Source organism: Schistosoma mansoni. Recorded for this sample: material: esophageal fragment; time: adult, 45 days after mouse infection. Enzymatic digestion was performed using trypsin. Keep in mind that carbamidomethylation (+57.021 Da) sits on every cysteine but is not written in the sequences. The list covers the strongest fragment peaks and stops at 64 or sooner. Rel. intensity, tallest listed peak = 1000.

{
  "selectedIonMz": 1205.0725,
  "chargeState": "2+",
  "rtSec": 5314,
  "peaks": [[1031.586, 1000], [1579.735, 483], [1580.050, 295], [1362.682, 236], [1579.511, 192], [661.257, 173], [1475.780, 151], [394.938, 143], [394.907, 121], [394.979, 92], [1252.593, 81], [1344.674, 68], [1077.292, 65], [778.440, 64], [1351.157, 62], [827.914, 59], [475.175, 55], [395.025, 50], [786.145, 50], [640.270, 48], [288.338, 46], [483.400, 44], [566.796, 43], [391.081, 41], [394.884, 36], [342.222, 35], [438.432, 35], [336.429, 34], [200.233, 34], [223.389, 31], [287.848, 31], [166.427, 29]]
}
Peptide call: [+42.0106]-SSSGNWCLIESDPGVFTELIR (confidence 90%)
PTMs: acetylation on the N-terminus
Theoretical neutral mass: 2408.1318 Da
Bonds covered: 6 of 20
Taxon: Schistosoma mansoni
Measured neutral mass: 2408.130 Da
Explained peaks: 778.440 -> y6, 1031.586 -> y9, 1362.682 -> y12, 1475.780 -> y13, 475.175 -> b5, 661.257 -> b6, 1344.674 -> y12-H2O